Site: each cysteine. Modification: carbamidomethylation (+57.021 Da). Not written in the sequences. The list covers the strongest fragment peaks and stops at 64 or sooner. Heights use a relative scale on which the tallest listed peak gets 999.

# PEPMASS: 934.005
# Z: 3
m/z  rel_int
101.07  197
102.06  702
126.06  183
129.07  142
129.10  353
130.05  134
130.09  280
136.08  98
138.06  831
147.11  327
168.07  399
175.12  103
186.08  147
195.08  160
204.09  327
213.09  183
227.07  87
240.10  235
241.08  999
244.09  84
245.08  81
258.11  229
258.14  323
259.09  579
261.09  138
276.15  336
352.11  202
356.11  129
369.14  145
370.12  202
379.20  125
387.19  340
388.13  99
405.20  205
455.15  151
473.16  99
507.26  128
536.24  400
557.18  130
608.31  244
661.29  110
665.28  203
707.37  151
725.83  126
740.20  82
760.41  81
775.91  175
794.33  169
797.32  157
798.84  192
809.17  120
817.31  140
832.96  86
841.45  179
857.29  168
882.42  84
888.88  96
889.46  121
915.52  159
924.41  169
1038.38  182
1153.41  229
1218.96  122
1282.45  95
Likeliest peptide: QDNDTGNEEQEEEEDDEEEMEEK (confidence 0.99)
PTMs: none | Calculated mass: 2798.9945 Da | Intensity explained: 39% | Bond coverage: 11 of 22 | Protein's organism: Homo sapiens
Peak labels: {"101.07": "a1", "102.06": "E immonium", "129.10": "y1-H2O", "130.09": "y1-NH3", "147.11": "y1", "227.07": "b2-NH3", "244.09": "b2", "258.14": "y2-H2O", "276.15": "y2", "370.12": "internal-EEE-H2O", "387.19": "y3-H2O", "388.13": "internal-EEE", "405.20": "y3", "455.15": "b4-H2O", "473.16": "b4", "536.24": "y4", "557.18": "b5-NH3", "665.28": "y5", "794.33": "y6", "857.29": "b8-NH3", "1038.38": "y8", "1153.41": "y9", "1282.45": "y10"}

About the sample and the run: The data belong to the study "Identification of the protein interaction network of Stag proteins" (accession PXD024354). Sample species: Homo sapiens. Conditions of this sample: strain: HCT116 RAD21-mAID-mClover OsTIR1; material: chromatin-bound protein immunoprecipitate. The proteins underwent trypsin digestion. Instrument for these spectra: Q Exactive. Peaks come from MaxQuant's processed lists, in which most multiply charged fragments are given as 1+.